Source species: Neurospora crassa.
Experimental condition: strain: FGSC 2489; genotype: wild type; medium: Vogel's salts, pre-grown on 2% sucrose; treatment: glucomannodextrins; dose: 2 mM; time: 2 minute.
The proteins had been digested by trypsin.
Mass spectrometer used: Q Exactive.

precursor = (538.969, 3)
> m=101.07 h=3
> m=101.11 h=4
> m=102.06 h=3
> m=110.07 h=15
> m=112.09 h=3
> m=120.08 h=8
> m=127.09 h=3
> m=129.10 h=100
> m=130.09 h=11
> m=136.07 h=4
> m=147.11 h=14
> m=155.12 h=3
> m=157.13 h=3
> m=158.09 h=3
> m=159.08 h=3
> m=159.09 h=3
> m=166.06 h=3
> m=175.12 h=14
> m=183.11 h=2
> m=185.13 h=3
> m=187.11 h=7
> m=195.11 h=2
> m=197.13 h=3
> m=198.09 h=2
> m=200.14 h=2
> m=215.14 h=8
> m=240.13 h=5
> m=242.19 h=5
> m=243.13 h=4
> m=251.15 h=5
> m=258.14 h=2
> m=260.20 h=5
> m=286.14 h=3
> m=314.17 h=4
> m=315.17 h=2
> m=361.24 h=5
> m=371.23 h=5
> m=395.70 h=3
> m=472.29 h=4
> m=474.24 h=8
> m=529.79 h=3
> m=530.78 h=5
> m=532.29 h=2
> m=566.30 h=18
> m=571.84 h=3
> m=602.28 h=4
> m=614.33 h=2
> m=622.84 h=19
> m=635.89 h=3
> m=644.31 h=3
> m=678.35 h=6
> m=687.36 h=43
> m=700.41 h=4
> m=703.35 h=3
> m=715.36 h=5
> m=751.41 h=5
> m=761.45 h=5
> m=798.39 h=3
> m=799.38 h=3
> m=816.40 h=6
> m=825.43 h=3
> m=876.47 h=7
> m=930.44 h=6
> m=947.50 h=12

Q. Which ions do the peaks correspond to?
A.
| m/z | ion |
|---|---|
| 175.12 | y1 |
| 532.29 | y4 |
| 474.24 | y8++ |
| 530.78 | y9++ |
| 566.30 | y10++ |
| 622.84 | y11++ |
| 687.36 | y12++ |
| 751.41 | y13++ |
| 242.19 | b2 |
| 371.23 | b3 |
| 158.09 | y1-NH3 |
| 644.31 | y5-NH3 |
| 816.40 | y7-NH3 |
| 930.44 | y8-NH3 |
| 614.33 | y11-NH3++ |
| 678.35 | y12-H2O++ |
| 314.17 | EIA internal |
| 101.11 | imm(K) |
| 102.06 | imm(E) |
| 112.09 | imm(R-NH3) |

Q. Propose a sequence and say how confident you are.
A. IKEIAINTAESNRR
Probability: 99%

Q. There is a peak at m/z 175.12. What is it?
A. m/z 175.12, ion y1, the last residue (R), charge 1+.